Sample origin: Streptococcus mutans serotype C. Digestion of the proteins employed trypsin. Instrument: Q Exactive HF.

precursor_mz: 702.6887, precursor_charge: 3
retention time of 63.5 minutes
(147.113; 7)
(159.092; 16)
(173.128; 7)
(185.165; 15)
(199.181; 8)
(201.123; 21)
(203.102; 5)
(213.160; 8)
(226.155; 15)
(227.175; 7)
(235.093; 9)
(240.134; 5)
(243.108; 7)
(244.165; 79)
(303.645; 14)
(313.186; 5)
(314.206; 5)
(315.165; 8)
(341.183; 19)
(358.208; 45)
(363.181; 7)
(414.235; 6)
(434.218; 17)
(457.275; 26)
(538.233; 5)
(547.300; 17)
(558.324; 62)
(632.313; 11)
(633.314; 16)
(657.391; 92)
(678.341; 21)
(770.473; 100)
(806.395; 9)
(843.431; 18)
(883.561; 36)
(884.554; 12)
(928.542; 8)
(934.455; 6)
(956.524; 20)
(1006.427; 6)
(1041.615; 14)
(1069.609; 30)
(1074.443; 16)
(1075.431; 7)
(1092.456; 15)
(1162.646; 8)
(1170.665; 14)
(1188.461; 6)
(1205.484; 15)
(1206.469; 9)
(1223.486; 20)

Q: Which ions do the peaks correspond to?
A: 147.113 = y1; 159.092 = b3^2; 173.128 = internal-VT-CO; 185.165 = internal-LV-CO; 199.181 = internal-IL-CO; 201.123 = internal-VT; 213.160 = internal-LV; 226.155 = y2-H2O; 227.175 = internal-IL; 244.165 = y2; 314.206 = internal-LVT; 315.165 = internal-TVN; 341.183 = y3-NH3; 358.208 = y3; 414.235 = internal-VTVN; 457.275 = y4; 558.324 = y5; 657.391 = y6; 770.473 = y7; 883.561 = y8; 1074.443 = b10-H2O; 1075.431 = b10-NH3; 1092.456 = b10; 1205.484 = b11-H2O; 1206.469 = b11-NH3; 1223.486 = b11

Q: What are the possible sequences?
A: TSKWEGNSDSMILVTVNPK
Confidence in the match: 0.99

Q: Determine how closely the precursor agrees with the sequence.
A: The m/z calculates to 702.6894, so the error is -1.0 ppm.